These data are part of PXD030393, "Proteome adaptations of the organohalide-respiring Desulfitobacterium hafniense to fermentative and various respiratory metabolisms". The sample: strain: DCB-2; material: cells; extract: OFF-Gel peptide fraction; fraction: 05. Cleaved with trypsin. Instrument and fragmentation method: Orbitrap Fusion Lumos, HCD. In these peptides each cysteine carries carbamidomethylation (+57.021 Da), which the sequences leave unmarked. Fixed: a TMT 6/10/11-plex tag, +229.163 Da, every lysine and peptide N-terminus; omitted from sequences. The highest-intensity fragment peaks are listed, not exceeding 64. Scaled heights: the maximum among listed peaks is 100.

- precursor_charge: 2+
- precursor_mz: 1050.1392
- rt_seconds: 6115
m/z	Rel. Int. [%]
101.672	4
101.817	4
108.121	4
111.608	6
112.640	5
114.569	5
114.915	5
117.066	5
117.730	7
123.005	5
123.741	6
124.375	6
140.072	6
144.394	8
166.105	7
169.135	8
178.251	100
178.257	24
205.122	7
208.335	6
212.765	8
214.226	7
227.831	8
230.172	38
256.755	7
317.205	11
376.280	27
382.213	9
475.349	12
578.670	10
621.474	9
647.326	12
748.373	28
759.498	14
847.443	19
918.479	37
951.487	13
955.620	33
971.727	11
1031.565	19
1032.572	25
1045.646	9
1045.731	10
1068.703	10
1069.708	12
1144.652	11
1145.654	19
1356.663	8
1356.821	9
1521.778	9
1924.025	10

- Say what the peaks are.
  - 230.17: tag ion
- 317.21: b_1+
- 376.28: y_1+
- 382.21: int PVGQ
- 475.35: y_2+
- 647.33: b_4+
- 748.37: b_5+
- 759.50: y_5+
- 847.44: b_6+
- 918.48: b_7+
- 955.62: y_7+
- 1031.57: b_8+
- 1068.70: y_8+
- 1069.71: y_8+ iso1
- 1144.65: b_9+

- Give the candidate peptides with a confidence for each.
  SNSETVALLPVGQVVK 0.99

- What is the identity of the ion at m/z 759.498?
  For m/z 759.498, the assignment is y_5+: the last 5 residues (GQVVK), charge 1+.

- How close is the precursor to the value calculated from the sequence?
  The mass error is +11.2 ppm, as the calculated m/z is 1050.1275.

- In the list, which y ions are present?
  y1, y2, y5, y7 and y8.